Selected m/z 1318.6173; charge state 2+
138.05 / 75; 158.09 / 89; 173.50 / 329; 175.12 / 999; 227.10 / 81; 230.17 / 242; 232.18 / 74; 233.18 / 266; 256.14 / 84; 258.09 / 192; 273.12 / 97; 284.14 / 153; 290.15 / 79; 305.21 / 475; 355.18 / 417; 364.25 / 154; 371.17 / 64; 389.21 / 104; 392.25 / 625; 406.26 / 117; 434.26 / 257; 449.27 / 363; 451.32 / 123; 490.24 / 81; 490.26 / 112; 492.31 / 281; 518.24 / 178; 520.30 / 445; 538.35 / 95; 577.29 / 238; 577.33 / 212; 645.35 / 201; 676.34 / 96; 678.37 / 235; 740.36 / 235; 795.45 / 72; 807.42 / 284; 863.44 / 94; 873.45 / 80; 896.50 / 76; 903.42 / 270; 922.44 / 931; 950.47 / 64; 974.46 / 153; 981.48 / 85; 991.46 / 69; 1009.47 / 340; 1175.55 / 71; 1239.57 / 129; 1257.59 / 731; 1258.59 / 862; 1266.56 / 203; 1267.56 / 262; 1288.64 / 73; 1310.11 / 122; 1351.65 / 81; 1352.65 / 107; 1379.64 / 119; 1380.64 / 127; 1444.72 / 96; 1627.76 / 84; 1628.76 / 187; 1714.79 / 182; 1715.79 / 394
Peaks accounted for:
158.09,y1-NH3
175.12,y1
256.14,PW-CO internal
258.09,PC(cam) internal
273.12,y2-NH3
284.14,PW internal
290.15,y2
305.21,cleaved tag
355.18,PWA internal
364.25,a1
371.17,PC(cam)I internal
389.21,y3
392.25,b1
449.27,b2
490.26,y4
492.31,a3
518.24,PWAY internal
520.30,b3
577.29,y5
577.33,b4
678.37,b5
740.36,y6
807.42,b6
903.42,y7
922.44,b7
974.46,y8
981.48,a8
991.46,b8-H2O
1009.47,b8
1239.57,y10-H2O
1257.59,y10
1258.59,y10 isotope
1266.56,b10
1267.56,b10 isotope
1310.11,parent-NH3^2
1351.65,a11
1352.65,y11-H2O
1379.64,b11
1380.64,b11 isotope
1627.76,y13
1714.79,y14
1715.79,b14-H2O
Rank 1: (tmtpro)-SGAGTEDSPC(cam)IPWAYYSTVDR
P(correct): 99%
Modifications: a TMTpro tag on the N-terminus and carbamidomethylation on C10 | Chemical formula: C109[13C]7H171N27[15N]2O39S | Bond coverage: 18 of 20 | Source protein: Ceruloplasmin (Cp, P13635) | Protein positions: 859-879 | Protein's organism: Rattus norvegicus

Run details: Organism(s): Rattus norvegicus. Conditions of this sample: material: whole brain. Protein digestion was performed with trypsin. The measurements used Orbitrap Fusion as the mass spectrometer and HCD for fragmentation.